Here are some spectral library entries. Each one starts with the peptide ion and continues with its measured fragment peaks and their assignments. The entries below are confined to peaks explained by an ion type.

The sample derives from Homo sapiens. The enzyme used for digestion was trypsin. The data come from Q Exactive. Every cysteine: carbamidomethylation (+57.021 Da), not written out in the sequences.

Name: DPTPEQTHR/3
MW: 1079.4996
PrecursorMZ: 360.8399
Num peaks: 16
158.09 10 y1-NH3
175.12 70 y1
185.09 21 a2
195.08 20 b2-H2O
213.09 15 b2
271.15 17 y4++
312.18 14 y2
384.19 100 y6++
413.23 25 y3
523.26 12 y4-H2O
541.28 39 y4
652.31 19 y5-H2O
670.33 46 y5
750.35 13 y6-NH3
767.37 14 y6
868.43 12 y7
Match confidence: very strong, 99%